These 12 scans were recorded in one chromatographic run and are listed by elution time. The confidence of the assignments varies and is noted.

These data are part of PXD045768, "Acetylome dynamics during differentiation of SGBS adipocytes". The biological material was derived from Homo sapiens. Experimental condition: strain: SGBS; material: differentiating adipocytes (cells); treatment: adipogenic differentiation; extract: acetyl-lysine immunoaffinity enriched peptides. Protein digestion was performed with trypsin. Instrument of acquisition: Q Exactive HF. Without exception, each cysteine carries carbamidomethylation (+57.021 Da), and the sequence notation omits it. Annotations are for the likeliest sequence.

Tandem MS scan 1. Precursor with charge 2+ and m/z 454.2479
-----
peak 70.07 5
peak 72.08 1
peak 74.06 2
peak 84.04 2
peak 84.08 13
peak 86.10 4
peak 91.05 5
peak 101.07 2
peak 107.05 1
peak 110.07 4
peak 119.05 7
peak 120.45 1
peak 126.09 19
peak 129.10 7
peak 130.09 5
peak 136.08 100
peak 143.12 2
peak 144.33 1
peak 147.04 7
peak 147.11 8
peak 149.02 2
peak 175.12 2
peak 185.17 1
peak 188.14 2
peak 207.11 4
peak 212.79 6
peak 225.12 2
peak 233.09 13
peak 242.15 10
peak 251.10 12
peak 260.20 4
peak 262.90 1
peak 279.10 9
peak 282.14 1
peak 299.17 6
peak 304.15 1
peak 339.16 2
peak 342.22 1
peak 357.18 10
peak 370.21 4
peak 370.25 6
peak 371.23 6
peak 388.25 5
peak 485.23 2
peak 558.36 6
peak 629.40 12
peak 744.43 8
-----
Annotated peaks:
| m/z | ion |
|---|---|
| 84.04 | Imm-Q-NH3 |
| 84.08 | Imm-K-NH3 |
| 86.10 | Imm-L/I |
| 101.07 | Imm-Q |
| 126.09 | Imm-K(ac)-NH3 |
| 129.10 | y1-H2O+ |
| 130.09 | y1-NH3+ |
| 136.08 | Imm-Y |
| 143.12 | Imm-K(ac) |
| 147.11 | y1+ |
| 242.15 | internal AK[Acetyl] |
| 251.10 | a2+ |
| 260.20 | y2+ |
| 279.10 | b2+ |
| 299.17 | internal K[Acetyl]Q |
| 357.18 | internal DAK[Acetyl] |
| 370.21 | internal AK[Acetyl]Q |
| 371.23 | y3-NH3+ |
| 388.25 | y3+ |
| 485.23 | internal DAK[Acetyl]Q |
| 558.36 | y4+ |
| 629.40 | y5+ |
| 744.43 | y6+ |
Candidate: YDAK[Acetyl]QLK [firm, 99%]
Explained intensity: 76%; Bond coverage: 6 of 6; Precursor neutral mass: 906.481 Da

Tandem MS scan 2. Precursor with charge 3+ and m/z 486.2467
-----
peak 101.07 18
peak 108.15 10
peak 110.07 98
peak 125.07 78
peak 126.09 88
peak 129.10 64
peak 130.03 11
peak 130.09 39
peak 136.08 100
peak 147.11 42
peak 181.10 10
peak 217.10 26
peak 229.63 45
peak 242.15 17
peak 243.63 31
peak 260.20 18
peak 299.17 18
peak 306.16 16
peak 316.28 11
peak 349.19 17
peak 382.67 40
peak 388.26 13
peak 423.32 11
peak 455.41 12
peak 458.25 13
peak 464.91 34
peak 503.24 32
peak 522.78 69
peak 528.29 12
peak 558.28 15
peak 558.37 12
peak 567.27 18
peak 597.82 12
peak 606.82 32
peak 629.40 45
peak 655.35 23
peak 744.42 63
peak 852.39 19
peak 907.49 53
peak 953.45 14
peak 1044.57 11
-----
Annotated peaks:
| m/z | ion |
|---|---|
| 101.07 | Imm-Q |
| 110.07 | Imm-H |
| 126.09 | Imm-K(ac)-NH3 |
| 129.10 | y1-H2O+ |
| 130.09 | y1-NH3+ |
| 136.08 | Imm-Y |
| 147.11 | y1+ |
| 181.10 | b2-CH4SO+ |
| 217.10 | a2+ |
| 242.15 | internal AK[Acetyl] |
| 260.20 | y2+ |
| 299.17 | internal K[Acetyl]Q |
| 306.16 | internal PAH |
| 349.19 | b4-CH4SO+ |
| 388.26 | y3+ |
| 464.91 | parent-CH4SO+++ |
| 522.78 | y8++ |
| 597.82 | y10-H2O++ |
| 606.82 | y10++ |
| 629.40 | y5+ |
| 655.35 | y11++ |
| 744.42 | y6+ |
| 907.49 | y7+ |
Candidate: M[Oxidation]PPAHYDAK[Acetyl]QLK [firm, 99%]
Explained intensity: 70%; Bond coverage: 9 of 11; Precursor neutral mass: 1455.718 Da

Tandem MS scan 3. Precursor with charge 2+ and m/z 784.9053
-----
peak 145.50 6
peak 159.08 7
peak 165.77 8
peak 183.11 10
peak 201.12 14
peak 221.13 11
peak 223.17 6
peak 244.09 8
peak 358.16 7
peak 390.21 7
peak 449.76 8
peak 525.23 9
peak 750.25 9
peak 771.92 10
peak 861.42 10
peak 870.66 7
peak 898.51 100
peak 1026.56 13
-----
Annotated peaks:
| m/z | ion |
|---|---|
| 201.12 | a2+ |
| 244.09 | internal EN |
| 358.16 | b3+ |
| 390.21 | y3+ |
| 449.76 | y8++ |
| 525.23 | b5-H2O+ |
| 898.51 | y8+ |
| 1026.56 | y9+ |
Candidate: EVENAQPGALK[Acetyl]SQR [good, 90%]
Explained intensity: 67%; Bond coverage: 4 of 13; Precursor neutral mass: 1567.796 Da

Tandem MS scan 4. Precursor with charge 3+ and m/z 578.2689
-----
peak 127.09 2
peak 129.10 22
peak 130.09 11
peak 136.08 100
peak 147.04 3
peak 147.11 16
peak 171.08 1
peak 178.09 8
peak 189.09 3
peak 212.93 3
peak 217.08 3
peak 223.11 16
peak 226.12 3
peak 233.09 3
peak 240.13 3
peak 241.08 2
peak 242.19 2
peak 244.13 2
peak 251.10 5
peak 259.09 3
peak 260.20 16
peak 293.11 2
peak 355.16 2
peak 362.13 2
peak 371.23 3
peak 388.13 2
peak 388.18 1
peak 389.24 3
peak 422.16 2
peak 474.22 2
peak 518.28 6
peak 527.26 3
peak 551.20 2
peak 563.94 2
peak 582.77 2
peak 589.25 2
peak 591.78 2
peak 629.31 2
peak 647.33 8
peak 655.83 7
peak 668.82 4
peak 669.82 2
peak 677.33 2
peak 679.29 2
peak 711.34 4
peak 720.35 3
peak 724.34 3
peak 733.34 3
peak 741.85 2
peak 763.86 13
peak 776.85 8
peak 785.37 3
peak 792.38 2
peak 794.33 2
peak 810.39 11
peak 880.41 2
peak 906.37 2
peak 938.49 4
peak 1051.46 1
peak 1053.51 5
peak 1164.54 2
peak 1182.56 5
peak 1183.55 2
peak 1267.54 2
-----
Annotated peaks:
| m/z | ion |
|---|---|
| 129.10 | y1-H2O+ |
| 130.09 | y1-NH3+ |
| 136.08 | Imm-Y |
| 147.11 | y1+ |
| 189.09 | internal SE-CO |
| 217.08 | internal SE |
| 223.11 | a2+ |
| 233.09 | b2-H2O+ |
| 241.08 | internal EE-H2O |
| 242.19 | y2-H2O+ |
| 244.13 | internal DK |
| 251.10 | b2+ |
| 259.09 | internal EE |
| 260.20 | y2+ |
| 293.11 | internal YE |
| 362.13 | b3-H2O+ |
| 371.23 | y3-H2O+ |
| 388.13 | internal EEE |
| 388.18 | internal SEK[Carbamyl] |
| 389.24 | y3+ |
| 422.16 | internal YEE |
| 518.28 | y4+ |
| 527.26 | y8++ |
| 551.20 | internal YEEE |
| 582.77 | y9-H2O++ |
| 591.78 | y9++ |
| 629.31 | y5-H2O+ |
| 647.33 | y5+ |
| 668.82 | y10-NH3++ |
| 677.33 | y10++ |
| 733.34 | y11-NH3++ |
| 741.85 | y11++ |
| 776.85 | y12-NH3++ |
| 785.37 | y12++ |
| 792.38 | y6-H2O+ |
| 810.39 | y6+ |
| 938.49 | y7+ |
| 1053.51 | y8+ |
| 1164.54 | y9-H2O+ |
| 1182.56 | y9+ |
Candidate: YSEK[Carbamyl]EDKYEEEIK [good, 90%]
Explained intensity: 80%; Bond coverage: 12 of 12; Precursor neutral mass: 1731.785 Da

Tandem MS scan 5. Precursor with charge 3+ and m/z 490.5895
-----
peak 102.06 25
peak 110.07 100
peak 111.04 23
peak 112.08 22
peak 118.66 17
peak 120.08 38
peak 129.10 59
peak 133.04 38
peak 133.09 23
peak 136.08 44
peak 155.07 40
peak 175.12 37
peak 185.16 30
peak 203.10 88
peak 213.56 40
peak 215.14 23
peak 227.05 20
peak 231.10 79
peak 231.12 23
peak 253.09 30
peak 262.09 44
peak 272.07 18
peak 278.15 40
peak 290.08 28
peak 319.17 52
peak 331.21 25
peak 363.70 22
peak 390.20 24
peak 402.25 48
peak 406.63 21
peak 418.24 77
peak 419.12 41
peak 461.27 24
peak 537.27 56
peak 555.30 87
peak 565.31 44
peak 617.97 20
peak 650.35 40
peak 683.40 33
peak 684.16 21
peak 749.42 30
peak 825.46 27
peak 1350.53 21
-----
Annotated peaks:
| m/z | ion |
|---|---|
| 120.08 | Imm-F |
| 175.12 | y1+ |
| 203.10 | b2+ |
| 331.21 | y3+ |
| 418.24 | y4+ |
| 565.31 | y5+ |
Candidate: TTM[Oxidation]LATRNFSVGR [fair, 75%]; or other [speculative, 25%]
Precursor neutral mass: 1468.747 Da

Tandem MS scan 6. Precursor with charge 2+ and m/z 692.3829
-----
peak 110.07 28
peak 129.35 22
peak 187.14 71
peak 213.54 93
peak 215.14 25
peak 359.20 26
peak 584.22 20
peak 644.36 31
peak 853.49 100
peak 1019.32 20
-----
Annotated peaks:
| m/z | ion |
|---|---|
| 187.14 | a2+ |
| 215.14 | b2+ |
| 359.20 | b4+ |
| 853.49 | y9+ |
Candidate: TLSGTAPAAGVVPSR [tentative, 60%]; or other [tentative, 40%]
Precursor neutral mass: 1382.751 Da

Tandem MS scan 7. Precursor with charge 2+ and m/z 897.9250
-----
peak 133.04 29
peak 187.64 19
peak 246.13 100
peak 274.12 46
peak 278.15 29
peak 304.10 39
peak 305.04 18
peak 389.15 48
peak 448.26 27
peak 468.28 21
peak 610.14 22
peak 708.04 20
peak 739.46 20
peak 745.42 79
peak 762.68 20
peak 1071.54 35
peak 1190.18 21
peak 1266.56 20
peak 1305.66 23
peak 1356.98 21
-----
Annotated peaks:
| m/z | ion |
|---|---|
| 133.04 | a1+ |
| 246.13 | a2+ |
| 274.12 | b2+ |
| 278.15 | y2+ |
| 389.15 | b3+ |
| 448.26 | y3+ |
| 468.28 | internal PSLK[Acetyl] |
| 745.42 | y6+ |
| 1071.54 | y9-CH4SO+ |
| 1305.66 | y11+ |
Candidate: CLDTAVENM[Oxidation]PSLK[Acetyl]MK [good, 90%]
Explained intensity: 66%; Bond coverage: 6 of 14; Precursor neutral mass: 1793.835 Da

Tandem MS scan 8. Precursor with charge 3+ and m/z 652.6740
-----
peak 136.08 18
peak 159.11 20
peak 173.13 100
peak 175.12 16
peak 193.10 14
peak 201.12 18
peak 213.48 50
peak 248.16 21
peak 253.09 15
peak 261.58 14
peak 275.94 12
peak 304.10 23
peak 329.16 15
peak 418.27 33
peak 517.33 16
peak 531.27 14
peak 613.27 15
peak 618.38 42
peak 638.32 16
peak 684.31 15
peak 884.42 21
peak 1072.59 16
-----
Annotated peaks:
| m/z | ion |
|---|---|
| 173.13 | a2+ |
| 201.12 | b2+ |
| 248.16 | y2+ |
| 418.27 | y3+ |
| 517.33 | y4+ |
| 613.27 | b11++ |
| 618.38 | y5+ |
| 884.42 | b8+ |
| 1072.59 | y9+ |
Candidate: SLDVNHFAPDELTVK[Acetyl]TK [good, 90%]
Explained intensity: 54%; Bond coverage: 7 of 16; Precursor neutral mass: 1955.000 Da

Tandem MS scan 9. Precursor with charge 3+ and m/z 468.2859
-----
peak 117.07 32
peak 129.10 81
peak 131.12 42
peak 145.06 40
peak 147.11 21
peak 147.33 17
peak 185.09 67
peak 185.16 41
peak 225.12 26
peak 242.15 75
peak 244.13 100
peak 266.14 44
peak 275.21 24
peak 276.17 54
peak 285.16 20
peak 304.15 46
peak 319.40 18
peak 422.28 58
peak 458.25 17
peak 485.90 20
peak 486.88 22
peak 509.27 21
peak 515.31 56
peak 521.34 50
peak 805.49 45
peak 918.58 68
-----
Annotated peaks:
| m/z | ion |
|---|---|
| 117.07 | a2+ |
| 129.10 | y1-H2O+ |
| 145.06 | b2+ |
| 147.11 | y1+ |
| 242.15 | internal LQ |
| 244.13 | b3+ |
| 275.21 | y2+ |
| 276.17 | internal FK |
| 285.16 | internal LGN |
| 422.28 | y3+ |
| 515.31 | y9-NH3++ |
| 521.34 | y4+ |
| 805.49 | y7+ |
| 918.58 | y8+ |
Candidate: SGVLQLGNIVFKK [firm, 99%]
Explained intensity: 65%; Bond coverage: 8 of 12; Precursor neutral mass: 1401.836 Da

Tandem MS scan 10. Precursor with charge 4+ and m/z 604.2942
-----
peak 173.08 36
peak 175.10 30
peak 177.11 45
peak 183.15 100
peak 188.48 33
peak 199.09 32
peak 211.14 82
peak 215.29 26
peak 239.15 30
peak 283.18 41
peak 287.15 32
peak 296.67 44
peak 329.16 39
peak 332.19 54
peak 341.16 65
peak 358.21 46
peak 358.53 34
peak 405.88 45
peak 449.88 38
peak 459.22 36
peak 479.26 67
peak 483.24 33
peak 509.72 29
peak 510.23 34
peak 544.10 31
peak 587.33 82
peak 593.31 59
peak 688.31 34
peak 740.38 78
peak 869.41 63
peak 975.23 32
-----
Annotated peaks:
| m/z | ion |
|---|---|
| 183.15 | a2+ |
| 211.14 | b2+ |
| 296.67 | b5++ |
| 332.19 | y3+ |
| 358.21 | b3+ |
| 405.88 | b10+++ |
| 459.22 | b11+++ |
| 479.26 | y4+ |
| 593.31 | y5+ |
| 688.31 | b11++ |
| 740.38 | y6+ |
| 869.41 | y7+ |
Candidate: PLFPHVLCHNCAVEFNFGQK [firm, 99%]
Explained intensity: 50%; Bond coverage: 10 of 19; Precursor neutral mass: 2413.148 Da

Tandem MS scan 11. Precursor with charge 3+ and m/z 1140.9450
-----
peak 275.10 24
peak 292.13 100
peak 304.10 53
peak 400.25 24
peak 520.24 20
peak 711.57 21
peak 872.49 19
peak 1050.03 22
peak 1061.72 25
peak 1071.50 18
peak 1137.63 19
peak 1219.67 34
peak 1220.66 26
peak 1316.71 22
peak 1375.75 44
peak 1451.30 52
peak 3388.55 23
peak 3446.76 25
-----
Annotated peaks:
| m/z | ion |
|---|---|
| 275.10 | b2-NH3+ |
| 292.13 | b2+ |
| 400.25 | y4+ |
| 520.24 | b4+ |
| 1137.63 | y21++ |
| 1219.67 | y11+ |
| 1316.71 | y25++ |
| 1375.75 | y13+ |
| 1451.30 | y28++ |
Candidate: YQLDPTASISAK[Carbamyl]VNNSSLIGVGYTQTLRPGVK [speculative, 35%]; or other [fair, 65%]
Precursor neutral mass: 3419.813 Da

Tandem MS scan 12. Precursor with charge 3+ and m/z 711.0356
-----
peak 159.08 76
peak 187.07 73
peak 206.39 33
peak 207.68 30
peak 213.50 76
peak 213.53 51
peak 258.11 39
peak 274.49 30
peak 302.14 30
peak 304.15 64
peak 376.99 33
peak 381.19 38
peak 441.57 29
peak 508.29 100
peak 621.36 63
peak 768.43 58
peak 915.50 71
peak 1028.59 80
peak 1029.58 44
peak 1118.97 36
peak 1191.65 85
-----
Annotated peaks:
| m/z | ion |
|---|---|
| 159.08 | a2+ |
| 187.07 | b2+ |
| 258.11 | b3+ |
| 302.14 | internal AET |
| 508.29 | y4+ |
| 621.36 | y5+ |
| 768.43 | y6+ |
| 915.50 | y7+ |
| 1028.59 | y8+ |
| 1191.65 | y9+ |
Candidate: GEAETITTHYLFFLGLYR [good, 90%]
Explained intensity: 59%; Bond coverage: 8 of 17; Precursor neutral mass: 2130.085 Da